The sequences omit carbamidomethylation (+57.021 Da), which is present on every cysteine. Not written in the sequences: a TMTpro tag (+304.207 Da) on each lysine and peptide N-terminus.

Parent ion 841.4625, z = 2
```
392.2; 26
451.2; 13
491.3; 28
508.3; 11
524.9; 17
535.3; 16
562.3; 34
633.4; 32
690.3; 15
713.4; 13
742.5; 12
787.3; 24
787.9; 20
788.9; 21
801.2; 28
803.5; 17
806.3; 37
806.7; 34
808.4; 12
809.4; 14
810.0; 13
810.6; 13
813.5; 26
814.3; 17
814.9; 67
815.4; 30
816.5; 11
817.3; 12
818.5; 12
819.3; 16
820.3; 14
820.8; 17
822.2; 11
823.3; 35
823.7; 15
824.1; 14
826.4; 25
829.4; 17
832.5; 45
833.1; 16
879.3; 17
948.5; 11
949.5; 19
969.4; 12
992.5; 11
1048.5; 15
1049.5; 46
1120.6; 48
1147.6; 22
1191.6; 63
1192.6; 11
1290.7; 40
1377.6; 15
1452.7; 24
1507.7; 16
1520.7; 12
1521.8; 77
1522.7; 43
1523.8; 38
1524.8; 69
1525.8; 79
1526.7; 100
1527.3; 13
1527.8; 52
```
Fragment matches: b1 at 392.2, b2 at 491.3, y5 at 535.3, b3 at 562.3, b4 at 633.4, b5 at 690.3, b6 at 803.5, p-H2O 2+ at 832.5, y8 at 879.3, y9 at 992.5, b8 at 1048.5, y10 at 1049.5, y11 at 1120.6, b9 at 1147.6, y12 at 1191.6, y12 isotope at 1192.6, y13 at 1290.7, b13 at 1507.7
Rank 1: SVAAGLNMVSSVSR - 99%
Modified residues: only the fixed ones | Precursor mass error: -2.9 ppm | Bond coverage: 9 of 13 | Species: Streptomyces formicae

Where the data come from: The specimen is from Streptomyces formicae. Sample details: material: whole-cell biomass; medium: SFM agar; time: 5 days growth. Digestion enzyme: trypsin. Instrument: Orbitrap Eclipse, CID. Fragment tolerance: 0.5 m/z.